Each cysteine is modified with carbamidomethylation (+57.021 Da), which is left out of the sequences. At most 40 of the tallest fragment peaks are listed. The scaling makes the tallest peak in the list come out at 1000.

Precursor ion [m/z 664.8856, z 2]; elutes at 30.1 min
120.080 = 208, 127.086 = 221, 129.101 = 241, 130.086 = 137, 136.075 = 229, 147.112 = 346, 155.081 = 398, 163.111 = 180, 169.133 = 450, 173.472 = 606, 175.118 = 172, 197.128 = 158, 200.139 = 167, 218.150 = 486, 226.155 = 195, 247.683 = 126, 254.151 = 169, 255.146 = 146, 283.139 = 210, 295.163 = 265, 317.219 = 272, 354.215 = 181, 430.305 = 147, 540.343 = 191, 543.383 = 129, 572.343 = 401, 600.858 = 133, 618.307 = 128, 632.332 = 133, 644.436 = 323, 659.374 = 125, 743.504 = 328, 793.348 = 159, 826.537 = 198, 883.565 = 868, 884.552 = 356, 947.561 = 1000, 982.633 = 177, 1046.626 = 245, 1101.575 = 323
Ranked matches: {"GAGPVGM[Oxidation]VTLLVAK": 0.99}
Theoretical neutral mass: 1327.7534 Da
Mass error: +2.5 ppm
Intensity explained: 58%
Cleavages seen: 11 of 13
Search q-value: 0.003
Species: Mus musculus
Stretches of unproven order: G1-A2, G6-M7
Explained peaks:
947.561,y9
883.565,y9-64
218.150,y2
572.343,y11^2+
147.112,y1
743.504,y7
644.436,y6
317.219,y3
1046.626,y10
129.101,y1-18
283.139,b4
826.537,y8-64
540.343,y11-64^2+
982.633,y10-64
254.151,int(GPV)
200.139,y2-18
430.305,y4
255.146,a4
130.086,y1-17
600.858,y12^2+
543.383,y5

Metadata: Taxonomy: Mus musculus. Proteins were subjected to digestion with trypsin. MS/MS on Orbitrap Fusion, fragmentation by HCD.